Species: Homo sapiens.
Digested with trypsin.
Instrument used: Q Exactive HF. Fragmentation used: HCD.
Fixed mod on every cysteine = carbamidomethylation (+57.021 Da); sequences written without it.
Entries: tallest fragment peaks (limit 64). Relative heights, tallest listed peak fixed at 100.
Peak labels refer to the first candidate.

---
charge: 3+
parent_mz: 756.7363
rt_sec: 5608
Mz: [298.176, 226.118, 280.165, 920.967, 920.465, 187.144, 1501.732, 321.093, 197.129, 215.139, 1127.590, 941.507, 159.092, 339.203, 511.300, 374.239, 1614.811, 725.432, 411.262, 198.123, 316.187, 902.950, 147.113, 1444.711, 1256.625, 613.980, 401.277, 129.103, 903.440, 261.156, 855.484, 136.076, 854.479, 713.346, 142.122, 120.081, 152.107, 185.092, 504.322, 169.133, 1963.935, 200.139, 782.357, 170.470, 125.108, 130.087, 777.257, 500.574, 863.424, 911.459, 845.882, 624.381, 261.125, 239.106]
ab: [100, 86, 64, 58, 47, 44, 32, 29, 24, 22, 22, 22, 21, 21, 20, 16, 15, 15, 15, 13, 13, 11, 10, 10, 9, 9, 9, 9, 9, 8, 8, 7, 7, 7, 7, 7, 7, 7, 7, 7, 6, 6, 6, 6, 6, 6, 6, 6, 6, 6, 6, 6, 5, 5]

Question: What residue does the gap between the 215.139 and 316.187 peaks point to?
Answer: The two peaks differ by 101.048; this matches threonine (T), residue mass 101.048.

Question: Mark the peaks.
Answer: y1-H2O = 129.103; y1-NH3 = 130.087; y1 = 147.113; W immonium = 159.092; a2 = 187.144; b2-H2O = 197.129; internal PQ-CO = 198.123; b2 = 215.139; internal PQ = 226.118; b3-H2O = 298.176; b3 = 316.187; internal IPQ = 339.203; y3 = 374.239; b4-H2O = 411.262; y4 = 511.300; y5 = 624.381; y6 = 725.432; y7 = 854.479; y7 isotope = 855.484; y15-NH3++ = 863.424; y16-H2O++ = 911.459; y16++ = 920.465; y16++ isotope = 920.967; y8 = 941.507; y9 = 1127.590; y10 = 1256.625; y12 = 1444.711; y13 = 1501.732; y14 = 1614.811

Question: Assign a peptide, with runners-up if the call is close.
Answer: LTTIPQIGSTEWSETLHNLK, probability 0.99